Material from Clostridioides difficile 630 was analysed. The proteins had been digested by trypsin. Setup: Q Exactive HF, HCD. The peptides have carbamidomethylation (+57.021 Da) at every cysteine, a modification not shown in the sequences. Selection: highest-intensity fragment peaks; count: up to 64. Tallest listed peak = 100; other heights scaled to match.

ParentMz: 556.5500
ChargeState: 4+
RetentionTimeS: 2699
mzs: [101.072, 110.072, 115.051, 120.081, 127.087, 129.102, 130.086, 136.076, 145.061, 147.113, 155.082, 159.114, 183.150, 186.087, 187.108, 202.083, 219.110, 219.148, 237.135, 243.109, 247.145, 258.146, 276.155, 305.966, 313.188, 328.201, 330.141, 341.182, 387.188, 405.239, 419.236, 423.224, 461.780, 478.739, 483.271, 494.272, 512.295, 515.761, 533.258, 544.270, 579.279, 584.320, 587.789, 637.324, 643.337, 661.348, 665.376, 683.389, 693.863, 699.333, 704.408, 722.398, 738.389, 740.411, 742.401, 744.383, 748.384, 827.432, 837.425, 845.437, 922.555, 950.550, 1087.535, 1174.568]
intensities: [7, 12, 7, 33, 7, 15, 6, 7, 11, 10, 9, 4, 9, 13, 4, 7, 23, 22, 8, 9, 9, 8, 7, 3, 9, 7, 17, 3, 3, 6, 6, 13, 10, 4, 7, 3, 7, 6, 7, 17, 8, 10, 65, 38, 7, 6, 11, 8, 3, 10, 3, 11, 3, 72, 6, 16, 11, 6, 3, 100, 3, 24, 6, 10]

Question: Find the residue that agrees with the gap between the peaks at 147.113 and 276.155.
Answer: gap=129.042; residue=glutamate (E); residue mass=129.043

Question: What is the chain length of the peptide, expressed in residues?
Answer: Residue count: 21.

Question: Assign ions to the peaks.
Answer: 147.113 -> y1 | 276.155 -> y2 | 533.258 -> y4 | 661.348 -> y5 | 748.384 -> y6 | 845.437 -> y7 | 423.224 -> y7²⁺ | 515.761 -> y9²⁺ | 1087.535 -> y10 | 544.270 -> y10²⁺ | 1174.568 -> y11 | 587.789 -> y11²⁺ | 637.324 -> y12²⁺ | 693.863 -> y13²⁺ | 742.401 -> y14²⁺ | 247.145 -> b2 | 483.271 -> b4 | 584.320 -> b5 | 683.389 -> b6 | 740.411 -> b7 | 419.236 -> b8²⁺ | 950.550 -> b9 | 129.102 -> y1-H2O | 130.086 -> y1-NH3 | 258.146 -> y2-H2O | 387.188 -> y3-NH3 | 643.337 -> y5-H2O | 827.432 -> y7-H2O | 478.739 -> y8-NH3²⁺ | 579.279 -> y11-NH3²⁺ | 328.201 -> b3-H2O | 665.376 -> b6-H2O | 722.398 -> b7-H2O | 219.148 -> a2 | 922.555 -> a9 | 115.051 -> int(GG) | 127.087 -> int(GP-CO) | 145.061 -> int(SG) | 155.082 -> int(GP) | 159.114 -> int(VS-CO) | 186.087 -> int(GQ) | 187.108 -> int(VS) | 202.083 -> int(SGG) | 237.135 -> int(VH) | 243.109 -> int(GGQ) | 313.188 -> int(PSK) | 330.141 -> int(SGGQ) | 699.333 -> int(PSKEQE) | 101.072 -> imm Q | 110.072 -> imm H | 120.081 -> imm F

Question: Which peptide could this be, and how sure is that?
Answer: FVVHTVGPIVSGGQPSKEQEK (prob. 99%)

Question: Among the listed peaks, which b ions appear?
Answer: b2, b4, b5, b6, b7, b8 and b9.

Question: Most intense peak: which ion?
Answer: m/z 845.437, ion y7, the last 7 residues (PSKEQEK), charge 1+.